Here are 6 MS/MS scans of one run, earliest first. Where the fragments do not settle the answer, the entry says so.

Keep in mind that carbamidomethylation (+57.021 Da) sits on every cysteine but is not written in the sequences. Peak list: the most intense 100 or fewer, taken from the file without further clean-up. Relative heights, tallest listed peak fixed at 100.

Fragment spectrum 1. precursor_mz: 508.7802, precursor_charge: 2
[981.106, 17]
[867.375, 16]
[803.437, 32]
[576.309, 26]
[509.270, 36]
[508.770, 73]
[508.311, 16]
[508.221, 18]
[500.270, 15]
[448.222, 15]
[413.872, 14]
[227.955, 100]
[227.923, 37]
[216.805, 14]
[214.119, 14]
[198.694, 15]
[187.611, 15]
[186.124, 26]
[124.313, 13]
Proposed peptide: NVNIKEGSR, probability 0.90
Precursor error: +4.7 ppm | Bonds covered: 3 of 8
Peaks accounted for: 803.437 is y7 | 576.309 is y5 | 186.124 is a2 | 500.270 is prec-NH3²⁺ | 448.222 is y4 | 214.119 is b2

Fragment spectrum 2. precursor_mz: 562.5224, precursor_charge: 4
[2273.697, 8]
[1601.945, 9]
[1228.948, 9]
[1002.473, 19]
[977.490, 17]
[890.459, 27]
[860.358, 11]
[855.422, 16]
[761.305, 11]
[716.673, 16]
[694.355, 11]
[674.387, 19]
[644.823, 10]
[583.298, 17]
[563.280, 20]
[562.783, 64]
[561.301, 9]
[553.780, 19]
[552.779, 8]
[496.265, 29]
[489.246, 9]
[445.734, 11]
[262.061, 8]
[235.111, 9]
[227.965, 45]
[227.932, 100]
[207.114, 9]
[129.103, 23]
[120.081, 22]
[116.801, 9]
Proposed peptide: VSGEKDEDVSAKFGSQSPSHR, probability 0.90
Precursor error: +1.8 ppm | Bonds covered: 7 of 20
Peaks accounted for: 496.265 is y4 | 120.081 is immonium F | 1002.473 is y9 | 583.298 is y5 | 855.422 is y8 | 716.673 is y20³⁺ | 860.358 is b8 | 694.355 is y13²⁺ | 644.823 is y12²⁺

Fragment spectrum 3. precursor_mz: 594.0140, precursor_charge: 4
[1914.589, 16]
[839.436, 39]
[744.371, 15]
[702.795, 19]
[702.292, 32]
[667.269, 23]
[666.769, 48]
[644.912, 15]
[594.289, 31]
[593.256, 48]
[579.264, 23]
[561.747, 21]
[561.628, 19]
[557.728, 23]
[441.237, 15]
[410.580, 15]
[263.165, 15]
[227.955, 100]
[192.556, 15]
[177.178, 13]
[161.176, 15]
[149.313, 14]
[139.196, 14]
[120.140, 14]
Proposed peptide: ASSHSRDPM(+15.99)EAM(+15.99)AMGSVQASYK, probability 0.60
Peaks accounted for: 666.769 is b12²⁺ | 839.436 is y8 | 702.292 is b13²⁺ | 667.269 is b12²⁺ iso1 | 557.728 is b10²⁺ | 702.795 is b13²⁺ iso1

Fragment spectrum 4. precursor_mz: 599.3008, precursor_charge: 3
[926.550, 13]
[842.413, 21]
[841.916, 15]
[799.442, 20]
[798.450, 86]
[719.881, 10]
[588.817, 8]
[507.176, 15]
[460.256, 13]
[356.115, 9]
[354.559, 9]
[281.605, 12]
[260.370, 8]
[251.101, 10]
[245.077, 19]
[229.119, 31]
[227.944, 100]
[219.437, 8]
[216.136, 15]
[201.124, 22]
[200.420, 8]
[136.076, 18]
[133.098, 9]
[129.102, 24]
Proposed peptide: IDEFDYSKPIQGQQK, probability 0.99
Precursor error: +1.0 ppm | Bonds covered: 7 of 14 | Protein match: Succinate dehydrogenase [ubiquinone] flavoprotein subunit, mitochondrial (Sdha, G5BPG8) | Position in protein: 602-616 | Organism: Heterocephalus glaber
Peaks accounted for: 798.450 is y7 | 229.119 is b2 | 129.102 is y1-H2O | 201.124 is a2 | 842.413 is y14²⁺ iso1 | 245.077 is int. DE | 136.076 is immonium Y | 841.916 is y14²⁺ | 507.176 is int. DEFD | 216.136 is int. SK | 926.550 is y8 | 460.256 is y4 | 719.881 is y12²⁺ | 588.817 is y10²⁺

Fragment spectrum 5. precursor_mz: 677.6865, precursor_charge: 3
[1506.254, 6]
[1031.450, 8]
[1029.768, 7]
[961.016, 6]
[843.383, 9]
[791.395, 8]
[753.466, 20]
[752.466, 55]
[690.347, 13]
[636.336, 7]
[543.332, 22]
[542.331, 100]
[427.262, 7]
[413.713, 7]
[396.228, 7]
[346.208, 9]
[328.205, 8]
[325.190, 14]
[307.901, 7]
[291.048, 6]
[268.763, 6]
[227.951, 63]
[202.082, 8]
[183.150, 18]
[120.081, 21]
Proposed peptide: SNGETPKESTFTPIPVQAK, probability 0.90
Precursor error: +2.8 ppm | Bonds covered: 8 of 18
Peaks accounted for: 542.331 is y5 | 752.466 is y7 | 543.332 is y5 iso1 | 120.081 is immonium F | 753.466 is y7 iso1 | 690.347 is int. PKESTF | 843.383 is b8 | 346.208 is y3 | 202.082 is b2 | 1031.450 is b10 | 328.205 is y6²⁺ | 427.262 is y8²⁺

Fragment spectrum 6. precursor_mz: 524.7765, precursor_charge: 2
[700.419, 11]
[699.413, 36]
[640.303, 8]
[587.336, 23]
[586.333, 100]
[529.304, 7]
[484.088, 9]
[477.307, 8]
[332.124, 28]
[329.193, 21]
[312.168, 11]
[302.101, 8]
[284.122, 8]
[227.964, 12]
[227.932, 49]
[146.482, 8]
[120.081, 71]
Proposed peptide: DSFLGSIPGR, probability 0.90
Precursor error: +3.4 ppm | Bonds covered: 4 of 9 | Protein match: Isoleucine--tRNA ligase, mitochondrial (Iars2, A0AAX6RWD2) | Position in protein: 892-901 | Organism: Heterocephalus glaber
Peaks accounted for: 586.333 is y6 | 120.081 is immonium F | 699.413 is y7 | 332.124 is b3-H2O | 587.336 is y6 iso1 | 329.193 is y3 | 700.419 is y7 iso1 | 312.168 is y3-NH3 | 529.304 is y5

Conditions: Species listed for the study: Mus musculus and Heterocephalus glaber. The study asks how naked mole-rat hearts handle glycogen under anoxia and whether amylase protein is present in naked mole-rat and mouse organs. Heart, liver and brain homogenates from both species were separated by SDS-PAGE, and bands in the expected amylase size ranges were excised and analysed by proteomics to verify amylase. Protease for the digest: trypsin. These are HCD spectra acquired on Orbitrap Exploris 480.